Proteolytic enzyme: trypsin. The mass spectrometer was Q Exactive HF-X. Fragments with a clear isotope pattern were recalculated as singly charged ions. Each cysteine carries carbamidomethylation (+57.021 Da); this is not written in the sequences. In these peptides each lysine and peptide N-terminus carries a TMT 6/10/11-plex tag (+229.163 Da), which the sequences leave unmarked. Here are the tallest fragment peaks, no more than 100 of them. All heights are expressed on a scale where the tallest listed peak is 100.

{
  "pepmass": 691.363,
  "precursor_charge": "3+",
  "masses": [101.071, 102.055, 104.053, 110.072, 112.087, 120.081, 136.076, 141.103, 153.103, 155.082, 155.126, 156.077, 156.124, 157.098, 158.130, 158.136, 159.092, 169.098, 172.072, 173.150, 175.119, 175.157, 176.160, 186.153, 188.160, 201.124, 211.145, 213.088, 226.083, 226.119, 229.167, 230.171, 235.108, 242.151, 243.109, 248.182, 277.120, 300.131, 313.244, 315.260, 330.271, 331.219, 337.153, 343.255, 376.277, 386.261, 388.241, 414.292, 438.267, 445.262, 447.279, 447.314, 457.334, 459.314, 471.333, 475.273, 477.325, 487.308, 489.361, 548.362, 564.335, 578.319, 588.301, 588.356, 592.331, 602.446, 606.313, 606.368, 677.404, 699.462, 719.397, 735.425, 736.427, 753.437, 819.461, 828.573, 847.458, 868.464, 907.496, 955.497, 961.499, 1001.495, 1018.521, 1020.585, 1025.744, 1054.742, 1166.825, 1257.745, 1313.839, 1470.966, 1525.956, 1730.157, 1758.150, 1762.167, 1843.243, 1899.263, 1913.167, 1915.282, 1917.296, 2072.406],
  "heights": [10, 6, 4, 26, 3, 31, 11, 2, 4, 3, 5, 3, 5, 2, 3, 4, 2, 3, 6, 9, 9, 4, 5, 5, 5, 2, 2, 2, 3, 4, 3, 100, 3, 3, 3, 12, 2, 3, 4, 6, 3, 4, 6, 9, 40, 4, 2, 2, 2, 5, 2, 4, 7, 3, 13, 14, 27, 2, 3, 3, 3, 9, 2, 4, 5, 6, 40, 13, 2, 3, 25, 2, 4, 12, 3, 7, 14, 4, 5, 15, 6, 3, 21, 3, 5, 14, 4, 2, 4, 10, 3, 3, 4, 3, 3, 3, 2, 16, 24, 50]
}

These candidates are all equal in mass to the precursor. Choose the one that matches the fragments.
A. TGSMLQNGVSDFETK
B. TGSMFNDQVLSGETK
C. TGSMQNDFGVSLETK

Final answer: A, TGSMLQNGVSDFETK.

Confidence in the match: confident, 99%
What each peak is: whole tag at 230.171, y1 at 376.277, b4 at 606.313, imm. F at 120.081, y2 at 477.325, b5 at 719.397, b8 at 1018.521, y6 at 955.497, b3 at 475.273, b6 at 847.458, y3 at 606.368, y4 at 753.437, imm. Q at 101.071, a4 at 578.319, imm. E at 102.055, b7 at 961.499, y5 at 868.464, imm. M at 104.053, y3-H2O at 588.356, b1 at 331.219, int(QNG) at 300.131, y2-H2O at 459.314, a6 at 819.461, b8-NH3 at 1001.495, b4-H2O at 588.301, b2 at 388.241, a3 at 447.279, y4-H2O at 735.425